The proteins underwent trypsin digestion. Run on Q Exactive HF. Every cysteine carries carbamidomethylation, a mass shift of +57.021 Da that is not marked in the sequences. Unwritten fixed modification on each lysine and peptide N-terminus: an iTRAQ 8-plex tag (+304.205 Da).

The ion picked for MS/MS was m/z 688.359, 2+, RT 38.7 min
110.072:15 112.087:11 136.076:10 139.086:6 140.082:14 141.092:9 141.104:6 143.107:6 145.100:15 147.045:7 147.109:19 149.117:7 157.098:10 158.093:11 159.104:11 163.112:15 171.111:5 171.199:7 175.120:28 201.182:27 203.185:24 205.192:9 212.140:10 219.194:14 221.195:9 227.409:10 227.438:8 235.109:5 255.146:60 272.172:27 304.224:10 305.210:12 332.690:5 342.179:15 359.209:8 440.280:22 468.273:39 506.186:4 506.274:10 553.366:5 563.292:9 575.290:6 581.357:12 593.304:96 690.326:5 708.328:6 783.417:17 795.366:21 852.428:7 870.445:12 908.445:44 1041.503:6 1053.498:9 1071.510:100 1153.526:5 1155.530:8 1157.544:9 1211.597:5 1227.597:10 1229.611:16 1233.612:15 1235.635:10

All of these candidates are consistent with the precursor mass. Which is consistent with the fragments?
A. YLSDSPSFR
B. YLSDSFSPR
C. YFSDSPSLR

Selected: B, YLSDSFSPR. A count of matched b and y ions gives 10 for A, 12 for B and 3 for C.

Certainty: 99%
Annotation:
mz,ion
593.304,y5
255.146,y2-NH3
908.445,y8
468.273,b1
175.120,y1
272.172,y2
440.280,a1
795.366,y7
783.417,b4
342.179,y3-NH3
581.357,b2
870.445,b5
305.210,intact tag
112.087,immonium R-NH3
158.093,y1-NH3
136.076,immonium Y
506.274,y4
359.209,y3
852.428,b5-H2O
708.328,y6
575.290,y5-H2O
235.109,internal-SF
553.366,a2
690.326,y6-H2O